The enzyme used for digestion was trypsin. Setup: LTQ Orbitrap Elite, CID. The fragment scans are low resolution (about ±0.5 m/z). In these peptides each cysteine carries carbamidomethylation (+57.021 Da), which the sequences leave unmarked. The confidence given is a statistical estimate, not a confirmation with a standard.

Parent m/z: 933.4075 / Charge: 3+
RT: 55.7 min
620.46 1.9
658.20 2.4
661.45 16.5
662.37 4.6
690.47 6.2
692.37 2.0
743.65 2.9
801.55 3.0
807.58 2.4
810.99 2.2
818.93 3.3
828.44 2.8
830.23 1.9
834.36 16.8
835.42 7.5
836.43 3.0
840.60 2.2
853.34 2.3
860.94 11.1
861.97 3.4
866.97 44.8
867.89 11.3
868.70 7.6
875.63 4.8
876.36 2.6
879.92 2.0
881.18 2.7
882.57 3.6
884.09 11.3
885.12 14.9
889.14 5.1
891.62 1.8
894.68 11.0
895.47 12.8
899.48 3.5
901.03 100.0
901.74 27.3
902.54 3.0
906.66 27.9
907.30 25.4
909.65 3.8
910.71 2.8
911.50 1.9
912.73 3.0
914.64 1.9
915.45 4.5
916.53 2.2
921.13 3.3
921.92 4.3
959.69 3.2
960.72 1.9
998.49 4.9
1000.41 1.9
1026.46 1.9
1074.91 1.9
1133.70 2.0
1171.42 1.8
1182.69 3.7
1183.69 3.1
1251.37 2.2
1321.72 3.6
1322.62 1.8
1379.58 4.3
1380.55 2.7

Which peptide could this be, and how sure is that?
AEPHSEDDSRDAS[Phospho]PPEPASPTIGLDK, 90%; or AEPHSEDDS[Phospho]RDASPPEPASPTIGLDK, 10%
The site of the modification is ambiguous.

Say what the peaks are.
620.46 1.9 unassigned
658.20 2.4 unassigned
661.45 16.5 y13^2
662.37 4.6 unassigned
690.47 6.2 b13-H3PO4^2
692.37 2.0 unassigned
743.65 2.9 unassigned
801.55 3.0 unassigned
807.58 2.4 unassigned
810.99 2.2 unassigned
818.93 3.3 unassigned
828.44 2.8 unassigned
830.23 1.9 unassigned
834.36 16.8 y23^3 or y24-H3PO4^3
835.42 7.5 unassigned
836.43 3.0 unassigned
840.60 2.2 unassigned
853.34 2.3 unassigned
860.94 11.1 y24-H2O^3
861.97 3.4 unassigned
866.97 44.8 y24^3 or y17-H3PO4^2
867.89 11.3 unassigned
868.70 7.6 unassigned
875.63 4.8 unassigned
876.36 2.6 unassigned
879.92 2.0 unassigned
881.18 2.7 b8
882.57 3.6 unassigned
884.09 11.3 unassigned
885.12 14.9 b25^3
889.14 5.1 unassigned
891.62 1.8 unassigned
894.68 11.0 unassigned
895.47 12.8 unassigned
899.48 3.5 unassigned
901.03 100.0 unassigned
901.74 27.3 y9
902.54 3.0 y9 iso1
906.66 27.9 unassigned
907.30 25.4 y17-H2O^2 or y17-NH3^2
909.65 3.8 unassigned
910.71 2.8 unassigned
911.50 1.9 unassigned
912.73 3.0 unassigned
914.64 1.9 unassigned
915.45 4.5 unassigned
916.53 2.2 unassigned
921.13 3.3 unassigned
921.92 4.3 unassigned
959.69 3.2 y18^2
960.72 1.9 unassigned
998.49 4.9 y10
1000.41 1.9 unassigned
1026.46 1.9 unassigned
1074.91 1.9 unassigned
1133.70 2.0 unassigned
1171.42 1.8 unassigned
1182.69 3.7 y22^2
1183.69 3.1 unassigned
1251.37 2.2 unassigned
1321.72 3.6 y13
1322.62 1.8 y13 iso1
1379.58 4.3 b13-H3PO4
1380.55 2.7 b13-H3PO4 iso1

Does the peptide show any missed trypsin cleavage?
After R10; 1 in total.

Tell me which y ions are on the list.
y9, y10, y13, y18 and y22.

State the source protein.
Sterile alpha motif domain-containing protein 14 (Samd14, Q8K070), residues 161 to 186.